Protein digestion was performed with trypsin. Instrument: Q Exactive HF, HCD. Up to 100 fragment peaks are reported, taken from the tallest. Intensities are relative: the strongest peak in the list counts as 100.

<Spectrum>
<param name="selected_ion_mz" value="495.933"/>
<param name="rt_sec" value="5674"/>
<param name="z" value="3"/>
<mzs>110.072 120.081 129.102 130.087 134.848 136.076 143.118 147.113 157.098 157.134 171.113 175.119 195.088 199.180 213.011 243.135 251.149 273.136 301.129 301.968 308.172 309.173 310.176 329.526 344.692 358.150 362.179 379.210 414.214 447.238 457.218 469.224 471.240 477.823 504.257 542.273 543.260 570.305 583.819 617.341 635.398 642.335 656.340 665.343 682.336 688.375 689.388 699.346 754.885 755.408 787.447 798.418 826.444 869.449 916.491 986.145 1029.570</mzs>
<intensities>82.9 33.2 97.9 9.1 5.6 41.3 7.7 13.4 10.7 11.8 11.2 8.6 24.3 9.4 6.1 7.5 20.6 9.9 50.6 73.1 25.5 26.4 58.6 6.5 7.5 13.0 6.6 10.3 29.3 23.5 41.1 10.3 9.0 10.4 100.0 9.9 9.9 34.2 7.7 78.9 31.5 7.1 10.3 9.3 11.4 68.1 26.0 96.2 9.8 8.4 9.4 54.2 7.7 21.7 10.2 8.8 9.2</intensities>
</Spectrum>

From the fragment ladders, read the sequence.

For precursor m/z 495.933 and charge 3+: neutral mass 1484.777 Da.

Reading from the C-terminal end, the y series starts at water plus a proton (19.018):
y1 147.113: +128.095 = K
y2 310.176: +163.063 = Y
y3 447.238: +137.062 = H
y4 504.257: +57.019 = G
y5 617.341: +113.084 = L/I
y6 688.375: +71.034 = A
y7 787.447: +99.072 = V
y8 916.491: +129.044 = E
y9 1029.570: +113.079 = L/I
Delta mass, final y ion to intact peptide (MH+): 456.21 = an unassigned stretch

The b series is read from the N-terminus and starts from a proton (1.007):
b? 157.098: +156.091 = a gap that fits R, or G + V (order open)
b? 457.218: +300.120 = a gap that fits H + Y, or N + W (order open)
b? 570.305: +113.087 = L/I
b? 699.346: +129.041 = E
b? 798.418: +99.072 = V
b? 869.449: +71.031 = A

Result: <gap 156.091><gap 300.120>LEVALGHYK, incomplete where a mass is shown. L = Leu or Ile.

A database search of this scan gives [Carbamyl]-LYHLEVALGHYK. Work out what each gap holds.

156.091 Da is [Carbamyl]-L, whose residues add up to 156.090.
300.120 Da is YH, whose residues add up to 300.122.
The peptide's calculated mass is 1484.778 Da.

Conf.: 85%
Peak labels: 504.257 [y4+] | 129.102 [a1+] | 699.346 [b5+] | 110.072 [immonium H] | 617.341 [y5+] | 688.375 [y6+] | 310.176 [y2+] | 798.418 [b6+] | 301.129 [YH internal] | 136.076 [immonium Y] | 457.218 [b3+] | 570.305 [b4+] | 414.214 [YHL internal] | 309.173 [y5++] | 308.172 [LGH internal] | 195.088 [GH internal] | 447.238 [y3+] | 869.449 [b7+] | 251.149 [HL internal] | 147.113 [y1+] | 358.150 [GHY internal] | 171.113 [VA internal] | 157.098 [b1+] | 379.210 [ALGH internal] | 656.340 [y11-H2O++] | 916.491 [y8+] | 543.260 [YHLE internal] | 273.136 [YH-CO internal] | 787.447 [y7+] | 665.343 [y11++] | 1029.570 [y9+] | 130.087 [y1-NH3+] | 583.819 [y10++] | 143.118 [VA-CO internal] | 344.692 [y6++] | 243.135 [LE internal]